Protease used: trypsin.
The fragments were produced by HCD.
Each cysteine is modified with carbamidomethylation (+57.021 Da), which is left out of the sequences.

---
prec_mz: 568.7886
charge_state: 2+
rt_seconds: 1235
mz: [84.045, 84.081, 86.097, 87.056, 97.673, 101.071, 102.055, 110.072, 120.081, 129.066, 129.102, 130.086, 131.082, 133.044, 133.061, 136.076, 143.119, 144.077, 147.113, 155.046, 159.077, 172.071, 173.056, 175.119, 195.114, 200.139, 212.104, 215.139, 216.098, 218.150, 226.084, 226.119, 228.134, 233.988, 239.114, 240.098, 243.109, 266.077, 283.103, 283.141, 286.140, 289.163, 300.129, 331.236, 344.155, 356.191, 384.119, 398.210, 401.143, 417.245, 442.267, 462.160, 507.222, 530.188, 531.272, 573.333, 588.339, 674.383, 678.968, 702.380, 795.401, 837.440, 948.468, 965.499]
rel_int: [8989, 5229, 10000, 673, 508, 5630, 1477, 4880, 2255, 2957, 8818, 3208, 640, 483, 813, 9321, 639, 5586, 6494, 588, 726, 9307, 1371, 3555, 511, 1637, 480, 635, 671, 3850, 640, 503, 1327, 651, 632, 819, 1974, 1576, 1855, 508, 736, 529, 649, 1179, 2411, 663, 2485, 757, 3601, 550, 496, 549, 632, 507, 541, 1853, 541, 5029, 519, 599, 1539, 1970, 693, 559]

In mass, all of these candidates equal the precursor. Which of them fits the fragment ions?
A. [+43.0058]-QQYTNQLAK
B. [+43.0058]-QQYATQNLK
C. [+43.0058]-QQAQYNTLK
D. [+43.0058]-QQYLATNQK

Answer: A

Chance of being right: 0.99
Fragment matches: 147.113 = y1, 218.150 = y2, 331.236 = y3, 573.333 = y5, 674.383 = y6, 837.440 = y7, 965.499 = y8, 172.071 = b1, 300.129 = b2, 129.102 = y1-18, 130.086 = y1-17, 200.139 = y2-18, 442.267 = y4-17, 948.468 = y8-17, 283.103 = b2-17, 144.077 = a1, 216.098 = internal TN, 243.109 = internal NQ, 344.155 = internal TNQ, 356.191 = internal NQL, 507.222 = internal QYTN, 84.045 = immonium Q-17, 84.081 = immonium K-17, 86.097 = immonium L/I, 87.056 = immonium N, 101.071 = immonium Q, 136.076 = immonium Y